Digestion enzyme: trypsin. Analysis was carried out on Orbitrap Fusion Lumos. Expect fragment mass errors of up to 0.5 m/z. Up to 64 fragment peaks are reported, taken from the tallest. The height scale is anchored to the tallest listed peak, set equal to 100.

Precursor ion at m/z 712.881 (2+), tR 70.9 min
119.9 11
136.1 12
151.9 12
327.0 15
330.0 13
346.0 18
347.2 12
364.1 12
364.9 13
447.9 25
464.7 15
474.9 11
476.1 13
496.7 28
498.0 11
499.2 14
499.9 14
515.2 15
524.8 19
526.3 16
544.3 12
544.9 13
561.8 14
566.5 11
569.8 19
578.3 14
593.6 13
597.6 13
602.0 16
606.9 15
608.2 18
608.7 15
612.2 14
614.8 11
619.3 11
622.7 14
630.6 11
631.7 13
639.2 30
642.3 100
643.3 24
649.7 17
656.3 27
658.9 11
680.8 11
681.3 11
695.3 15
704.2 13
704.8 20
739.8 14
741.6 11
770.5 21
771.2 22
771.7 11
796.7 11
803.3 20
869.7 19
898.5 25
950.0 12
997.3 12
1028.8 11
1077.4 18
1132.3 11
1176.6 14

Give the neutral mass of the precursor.
The value is 1423.747 Da, the product of (m/z − 1.00728) and 2.

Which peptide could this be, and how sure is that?
FTDYQKPGLLSR
Probability: 99%

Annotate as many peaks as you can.
- immonium Y, 136.1
- b3-H2O, 346.0
- b3, 364.1
- a4, 499.2
- y6, 642.3
- y6 isotope, 643.3
- y7, 770.5
- y8, 898.5
- y10, 1176.6